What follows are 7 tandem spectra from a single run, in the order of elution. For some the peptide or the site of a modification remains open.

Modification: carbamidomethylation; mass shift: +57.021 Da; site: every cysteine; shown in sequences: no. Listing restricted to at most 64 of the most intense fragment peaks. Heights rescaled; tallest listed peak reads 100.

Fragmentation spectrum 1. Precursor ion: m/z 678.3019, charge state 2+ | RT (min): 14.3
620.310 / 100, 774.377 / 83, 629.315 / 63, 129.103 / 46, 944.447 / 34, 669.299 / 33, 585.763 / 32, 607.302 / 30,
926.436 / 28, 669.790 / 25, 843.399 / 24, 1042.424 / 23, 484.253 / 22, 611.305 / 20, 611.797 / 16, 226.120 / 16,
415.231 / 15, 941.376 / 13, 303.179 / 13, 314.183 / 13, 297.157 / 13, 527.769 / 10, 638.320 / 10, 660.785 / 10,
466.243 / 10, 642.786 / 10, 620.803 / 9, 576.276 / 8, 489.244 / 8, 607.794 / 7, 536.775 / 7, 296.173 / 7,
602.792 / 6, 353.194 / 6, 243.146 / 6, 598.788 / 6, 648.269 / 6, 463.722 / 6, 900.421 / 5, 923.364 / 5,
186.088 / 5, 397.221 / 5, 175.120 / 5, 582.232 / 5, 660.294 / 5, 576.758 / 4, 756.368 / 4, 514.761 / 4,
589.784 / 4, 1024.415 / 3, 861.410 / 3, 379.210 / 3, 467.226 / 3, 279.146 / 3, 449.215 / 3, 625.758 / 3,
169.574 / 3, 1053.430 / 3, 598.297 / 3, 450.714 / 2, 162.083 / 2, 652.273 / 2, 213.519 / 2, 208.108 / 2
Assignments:
  175.12 y1
  186.09 b2
  243.15 internal NK
  296.17 b3-18
  297.16 b3-17
  303.18 y3
  314.18 b3
  397.22 b4-18
  415.23 b4
  484.25 b5-98
  489.24 y5
  536.78 y11-98^2
  576.28 y6
  576.76 y11-18^2
  582.23 b5
  585.76 y11^2
  629.32 precursor-98^2
  642.79 y12^2
  660.29 y7-17
  669.30 precursor-18^2
  669.79 precursor-17^2
  756.37 y8-18
  774.38 y8
  843.40 y9-98
  923.36 y9-18
  941.38 y9
  944.45 y10-98
  1024.42 y10-18
  1042.42 y10
  1053.43 b10
Plausible peptides:
* ANKTS[Phospho]PTSGEGAR | firm, 99%
Elemental formula: C50H87N18O24P | Order not fixed by the main ion series: P6-T7, G9-E10, G11-A12

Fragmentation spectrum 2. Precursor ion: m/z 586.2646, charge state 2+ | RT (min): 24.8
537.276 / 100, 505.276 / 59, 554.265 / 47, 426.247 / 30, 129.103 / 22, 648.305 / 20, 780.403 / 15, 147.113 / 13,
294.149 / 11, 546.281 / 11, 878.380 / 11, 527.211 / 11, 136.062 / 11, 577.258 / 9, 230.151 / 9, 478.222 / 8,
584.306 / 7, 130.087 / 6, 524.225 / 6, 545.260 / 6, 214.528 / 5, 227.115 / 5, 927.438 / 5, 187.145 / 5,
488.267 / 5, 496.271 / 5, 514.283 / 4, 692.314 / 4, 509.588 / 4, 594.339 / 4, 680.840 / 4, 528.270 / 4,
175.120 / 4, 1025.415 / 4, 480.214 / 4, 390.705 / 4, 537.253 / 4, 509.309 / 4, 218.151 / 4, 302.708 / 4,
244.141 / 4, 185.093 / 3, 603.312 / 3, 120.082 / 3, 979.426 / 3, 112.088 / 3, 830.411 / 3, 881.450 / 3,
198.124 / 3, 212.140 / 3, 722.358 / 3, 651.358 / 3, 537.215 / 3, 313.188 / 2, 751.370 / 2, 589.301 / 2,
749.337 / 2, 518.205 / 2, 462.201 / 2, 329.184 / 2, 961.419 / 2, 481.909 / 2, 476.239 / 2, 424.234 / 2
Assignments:
  112.09 imm R-17
  129.10 y1-18
  130.09 y1-17
  147.11 y1
  227.12 b2-17
  230.15 y2-64
  244.14 b2
  294.15 y2
  390.71 b8-98^2
  426.25 b4-98
  462.20 y4-18
  480.21 y4
  524.23 b4
  537.28 precursor-98^2
  554.27 precursor-64^2
  577.26 precursor-18^2
  584.31 y6-64
  594.34 b6-98
  648.31 y6
  651.36 b7-98
  692.31 b6
  749.34 b7
  780.40 b8-98
  830.41 y8-98
  878.38 b8
  927.44 b9-98
  961.42 b9-64
  1025.42 b9
Plausible peptides:
* SRLS[Phospho]PAGEM[Oxidation]K | firm, 99%
Elemental formula: C44H79N14O19PS | Order not fixed by the main ion series: S1-R2, L3-S4, P5-A6

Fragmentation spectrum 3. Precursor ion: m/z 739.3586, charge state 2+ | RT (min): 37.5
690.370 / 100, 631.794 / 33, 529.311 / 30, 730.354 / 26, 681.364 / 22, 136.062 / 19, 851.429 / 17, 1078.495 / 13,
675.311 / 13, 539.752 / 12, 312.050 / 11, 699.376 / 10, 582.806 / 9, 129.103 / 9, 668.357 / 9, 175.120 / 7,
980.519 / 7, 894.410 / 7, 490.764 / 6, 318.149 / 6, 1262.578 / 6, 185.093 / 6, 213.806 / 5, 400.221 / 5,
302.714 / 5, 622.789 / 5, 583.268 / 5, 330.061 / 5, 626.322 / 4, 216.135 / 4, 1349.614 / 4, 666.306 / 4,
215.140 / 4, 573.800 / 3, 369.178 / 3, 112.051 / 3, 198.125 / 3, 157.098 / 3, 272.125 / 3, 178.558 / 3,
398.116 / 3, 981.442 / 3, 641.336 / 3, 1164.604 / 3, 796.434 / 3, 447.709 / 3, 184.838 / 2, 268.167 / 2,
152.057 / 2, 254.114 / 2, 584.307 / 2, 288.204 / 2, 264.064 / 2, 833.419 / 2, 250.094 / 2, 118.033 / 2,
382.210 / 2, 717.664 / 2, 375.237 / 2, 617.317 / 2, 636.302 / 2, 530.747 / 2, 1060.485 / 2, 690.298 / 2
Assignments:
  157.10 internal SP-28
  175.12 y1
  185.09 internal SP
  198.13 b2-18
  216.14 b2
  254.11 internal SPS-18
  272.13 internal SPS
  288.20 y2
  369.18 internal SPSP
  375.24 y3
  382.21 b4-18
  400.22 b4
  447.71 y8^2
  490.76 y10-98^2
  529.31 y5
  530.75 y10-18^2
  539.75 y10^2
  582.81 y12-98^2
  583.27 y11^2
  584.31 b6
  622.79 y12-18^2
  626.32 y13-98^2
  631.79 y12^2
  666.31 y13-18^2
  675.31 y13^2
  681.36 b7
  690.37 precursor-98^2
  699.38 y7-98
  730.35 precursor-18^2
  796.43 y8-98
  851.43 b9-98
  894.41 y8
  980.52 y10-98
  981.44 y9
  1060.49 y10-18
  1078.50 y10
  1164.60 y12-98
  1262.58 y12
  1349.61 y13
Plausible peptides:
* KSPSPSPTS[Phospho]PGSLR | good, 90%
* KSPSPSPT[Phospho]SPGSLR | speculative, 5%
The doubt is over which residue is modified.
Elemental formula: C59H101N18O24P | Order not fixed by the main ion series: T8-S9, P10-G11

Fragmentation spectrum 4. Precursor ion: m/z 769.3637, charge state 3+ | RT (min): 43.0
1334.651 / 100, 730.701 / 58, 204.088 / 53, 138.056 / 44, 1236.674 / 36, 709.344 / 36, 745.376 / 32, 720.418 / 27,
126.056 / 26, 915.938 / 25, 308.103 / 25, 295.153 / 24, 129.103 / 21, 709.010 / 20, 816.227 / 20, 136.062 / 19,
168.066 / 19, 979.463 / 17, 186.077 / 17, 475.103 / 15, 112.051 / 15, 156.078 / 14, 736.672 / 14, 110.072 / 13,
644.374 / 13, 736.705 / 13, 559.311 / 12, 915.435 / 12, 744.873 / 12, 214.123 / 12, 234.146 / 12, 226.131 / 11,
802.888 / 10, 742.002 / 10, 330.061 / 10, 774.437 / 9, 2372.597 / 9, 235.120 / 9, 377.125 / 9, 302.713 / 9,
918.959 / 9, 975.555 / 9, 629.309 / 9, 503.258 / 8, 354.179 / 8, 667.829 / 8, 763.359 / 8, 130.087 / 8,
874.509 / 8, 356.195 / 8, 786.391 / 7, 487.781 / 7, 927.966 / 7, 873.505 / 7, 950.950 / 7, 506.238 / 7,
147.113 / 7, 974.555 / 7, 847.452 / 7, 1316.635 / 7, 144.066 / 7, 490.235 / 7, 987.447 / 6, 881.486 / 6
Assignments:
  110.07 imm H
  156.08 y1
  354.18 y3
  629.31 b11^2
  736.71 precursor-98^3
  763.36 precursor-18^3
  786.39 b14^2
  927.97 b17-98^2
Plausible peptides:
* RQPSIASQHHDVTNIST[Phospho]PTH | tentative, 40%
* RQPSIASQHHDVTNIS[Phospho]TPTH | speculative, 20%
The doubt is over which residue is modified.

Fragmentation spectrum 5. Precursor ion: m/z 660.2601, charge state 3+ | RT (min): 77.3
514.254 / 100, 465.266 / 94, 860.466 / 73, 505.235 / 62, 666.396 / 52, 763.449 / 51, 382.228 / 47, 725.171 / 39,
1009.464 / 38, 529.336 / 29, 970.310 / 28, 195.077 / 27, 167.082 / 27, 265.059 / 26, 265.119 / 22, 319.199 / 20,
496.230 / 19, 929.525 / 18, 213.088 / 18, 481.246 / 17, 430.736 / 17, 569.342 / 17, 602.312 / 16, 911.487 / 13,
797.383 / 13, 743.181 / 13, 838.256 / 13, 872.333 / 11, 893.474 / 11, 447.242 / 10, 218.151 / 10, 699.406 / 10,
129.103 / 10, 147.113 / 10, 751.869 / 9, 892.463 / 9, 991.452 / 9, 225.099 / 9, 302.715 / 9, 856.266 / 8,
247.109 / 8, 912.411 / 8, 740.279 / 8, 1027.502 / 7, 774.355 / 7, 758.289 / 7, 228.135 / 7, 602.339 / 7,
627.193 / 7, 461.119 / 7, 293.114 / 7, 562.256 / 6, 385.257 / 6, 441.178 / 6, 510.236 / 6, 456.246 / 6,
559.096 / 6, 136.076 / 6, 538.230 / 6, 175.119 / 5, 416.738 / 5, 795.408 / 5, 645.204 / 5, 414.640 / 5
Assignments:
  129.10 y1-18
  147.11 y1
  218.15 y2
  225.10 b2
  319.20 y3
  456.25 y9-98^2
  461.12 b4-98
  496.23 y9-18^2
  505.24 y9^2
  529.34 y5
  559.10 b4
  562.26 y10^2
  645.20 b6-98
  699.41 y7-98
  725.17 b6-18
  743.18 b6
  758.29 b7-98
  797.38 y7
  838.26 b7-18
  856.27 b7
  872.33 b8-98
  911.49 y9-98
  912.41 y8
  970.31 b8
  991.45 y9-18
  1009.46 y9
Plausible peptides:
* SHS[Phospho]S[Phospho]PSLNPDTS[Phospho]PITAK | fair, 70%
* SHS[Phospho]S[Phospho]PSLNPDT[Phospho]SPITAK | speculative, 15%
* S[Phospho]HSS[Phospho]PSLNPDTS[Phospho]PITAK | speculative, 5%
The doubt is over which residue is modified.

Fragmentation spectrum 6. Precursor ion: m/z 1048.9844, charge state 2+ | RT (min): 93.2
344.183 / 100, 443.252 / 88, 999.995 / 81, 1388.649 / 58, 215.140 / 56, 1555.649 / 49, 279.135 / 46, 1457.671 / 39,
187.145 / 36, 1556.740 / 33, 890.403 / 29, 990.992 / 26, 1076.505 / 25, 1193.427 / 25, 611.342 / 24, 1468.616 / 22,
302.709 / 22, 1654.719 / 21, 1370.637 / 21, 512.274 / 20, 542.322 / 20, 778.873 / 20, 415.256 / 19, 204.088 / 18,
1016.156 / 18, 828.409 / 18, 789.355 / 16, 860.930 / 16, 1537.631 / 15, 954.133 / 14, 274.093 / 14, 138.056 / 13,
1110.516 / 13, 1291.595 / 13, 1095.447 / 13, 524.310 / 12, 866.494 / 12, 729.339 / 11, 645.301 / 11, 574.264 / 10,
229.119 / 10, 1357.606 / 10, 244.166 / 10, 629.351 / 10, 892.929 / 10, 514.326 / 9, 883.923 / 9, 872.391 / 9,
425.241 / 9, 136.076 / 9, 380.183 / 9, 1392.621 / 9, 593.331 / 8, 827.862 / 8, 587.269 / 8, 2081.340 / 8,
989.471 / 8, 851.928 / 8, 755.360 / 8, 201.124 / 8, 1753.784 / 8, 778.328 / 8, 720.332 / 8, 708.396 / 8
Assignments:
  136.08 imm Y
  187.15 a2
  201.12 internal VT
  215.14 b2
  229.12 internal EV
  279.14 y2
  344.18 b3
  380.18 y3
  415.26 a4
  425.24 b4-18
  443.25 b4
  514.33 a5
  524.31 b5-18
  542.32 b5
  574.26 y5
  611.34 b6-98
  645.30 y6
  708.40 b7-98
  729.34 y15-98^2
  778.33 y15^2
  778.87 y16-98^2
  789.36 y8
  827.86 y16^2
  828.41 y17-98^2
  860.93 b18-98^2
  872.39 y9-18
  890.40 y9
  892.93 y18-98^2
  989.47 y10
  1000.00 precursor-98^2
  1076.51 y11
  1291.60 y13
  1370.64 y14-18
  1388.65 y14
  1457.67 y15-98
  1537.63 y15-18
  1555.65 y15
  1556.74 y16-98
  1654.72 y16
  1753.78 y17
Plausible peptides:
* TLEVVS[Phospho]PSQSVTGSAGHTPY | fair, 70%
* TLEVVSPS[Phospho]QSVTGSAGHTPY | speculative, 25%
The doubt is over which residue is modified.

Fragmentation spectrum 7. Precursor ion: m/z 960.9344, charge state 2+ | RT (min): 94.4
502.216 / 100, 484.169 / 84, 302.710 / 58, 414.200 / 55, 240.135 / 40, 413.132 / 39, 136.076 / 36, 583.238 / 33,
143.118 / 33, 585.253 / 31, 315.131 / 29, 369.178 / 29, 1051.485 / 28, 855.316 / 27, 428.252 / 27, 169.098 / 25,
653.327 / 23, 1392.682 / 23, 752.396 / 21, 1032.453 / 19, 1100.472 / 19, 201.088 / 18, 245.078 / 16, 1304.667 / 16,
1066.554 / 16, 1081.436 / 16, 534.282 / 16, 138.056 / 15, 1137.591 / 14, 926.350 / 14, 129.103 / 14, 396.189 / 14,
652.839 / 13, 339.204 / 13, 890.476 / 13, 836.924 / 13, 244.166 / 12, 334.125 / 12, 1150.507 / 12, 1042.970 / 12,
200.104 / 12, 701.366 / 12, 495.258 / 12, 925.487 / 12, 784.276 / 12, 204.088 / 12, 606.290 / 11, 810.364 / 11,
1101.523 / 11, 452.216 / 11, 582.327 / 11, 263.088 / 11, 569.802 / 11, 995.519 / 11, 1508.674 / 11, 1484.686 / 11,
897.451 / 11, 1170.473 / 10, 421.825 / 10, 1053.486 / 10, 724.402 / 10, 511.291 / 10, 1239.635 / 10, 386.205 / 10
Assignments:
  200.10 b2
  240.14 internal PAA
  245.08 y2-18
  263.09 y2
  315.13 b3
  334.13 y3
  339.20 internal VPAA
  369.18 internal PAAE
  386.21 a4
  396.19 b4-18
  414.20 b4
  502.22 y5
  511.29 internal PAAVTA
  585.25 y6-98
  653.33 b7
  724.40 a8
  752.40 b8
  784.28 y7
  855.32 y8
  926.35 y9
  995.52 b11
  1066.55 b12
  1137.59 b13
Plausible peptides:
* QADVPAAVTAAAATT[Phospho]PAAED | good, 90%
* QADVPAAVTAAAAT[Phospho]TPAAED | speculative, 10%
The doubt is over which residue is modified.
Elemental formula: C77H126N21O34P | Order not fixed by the main ion series: Q1-A2, P5-A7, T9-A11, T14-T15, P16-A17, E19-D20

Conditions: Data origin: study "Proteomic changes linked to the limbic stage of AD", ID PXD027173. Taxonomy: Homo sapiens. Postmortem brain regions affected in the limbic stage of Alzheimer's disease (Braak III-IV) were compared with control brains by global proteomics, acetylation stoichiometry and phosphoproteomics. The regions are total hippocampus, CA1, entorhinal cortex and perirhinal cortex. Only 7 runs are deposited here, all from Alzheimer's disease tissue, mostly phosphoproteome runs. Experimental condition: material: brain tissue, perirhinal cortex; clinical group: Alzheimer's disease (Braak stage III-IV); extract: Fe(III)-IMAC phosphopeptide enrichment. Proteins were digested with trypsin. Fragmentation was carried out by HCD, with Q Exactive HF as the instrument.